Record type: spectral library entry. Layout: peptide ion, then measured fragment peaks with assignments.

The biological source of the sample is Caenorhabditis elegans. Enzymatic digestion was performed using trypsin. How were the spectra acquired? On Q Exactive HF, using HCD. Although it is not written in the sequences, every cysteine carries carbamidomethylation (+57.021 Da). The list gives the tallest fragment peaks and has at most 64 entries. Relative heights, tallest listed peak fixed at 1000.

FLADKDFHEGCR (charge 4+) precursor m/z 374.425
(110.071,167) = immonium H
(120.081,1000) = immonium F
(129.102,342)
(130.086,34)
(136.075,35)
(141.066,33)
(147.113,98)
(157.133,32)
(159.076,27)
(175.119,151) = y1
(185.130,23)
(187.071,24)
(187.145,68)
(199.180,32)
(201.124,21)
(204.135,60)
(226.120,39)
(233.165,87) = a2
(261.159,29) = b2
(285.008,28)
(286.011,143)
(287.006,190)
(288.007,263)
(289.005,33)
(304.019,40)
(305.019,21)
(306.017,74)
(329.641,80) = y5 2+
(356.071,442)
(357.068,158)
(357.184,28)
(358.068,855)
(376.079,77)
(392.170,85) = y3
(403.174,35) = y6 2+
(460.691,37) = y7 2+
(505.313,24)
(521.214,109) = y4
(524.733,28) = y8 2+
(535.271,36)
(582.250,79) = y9 2+
(617.768,31) = y10 2+
(636.334,29)
(658.268,81) = y5
(805.338,41) = y6
(920.369,42) = y7
ID confidence: 0.99

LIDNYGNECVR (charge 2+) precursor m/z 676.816
(120.081,116)
(136.076,300) = immonium Y
(175.119,276) = y1
(199.181,1000) = a2
(227.175,215) = b2
(229.452,78)
(230.078,97) = int. DN
(342.201,66) = b3
(434.219,90) = y3
(560.278,94)
(734.324,716) = y6
(744.386,92)
(897.389,235) = y7
(1011.419,223)
(1109.412,106)
(1126.459,813) = y9
(1209.568,78)
ID confidence: 0.99

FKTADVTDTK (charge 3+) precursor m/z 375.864
(84.045,227)
(84.081,601) = immonium K-NH3
(86.096,531)
(91.057,319)
(93.054,130)
(98.984,79)
(104.710,61)
(110.072,333)
(120.081,913) = immonium F
(129.102,1000) = y1-H2O
(130.086,109) = y1-NH3
(147.113,451) = y1
(175.119,239)
(186.124,83)
(222.654,82)
(248.160,589) = y2
(276.171,119) = b2
(287.008,360)
(288.007,109)
(289.007,255)
(357.068,611)
(359.066,619)
(363.189,88) = y3
(464.234,330) = y4
(563.292,172) = b5
ID confidence: 0.99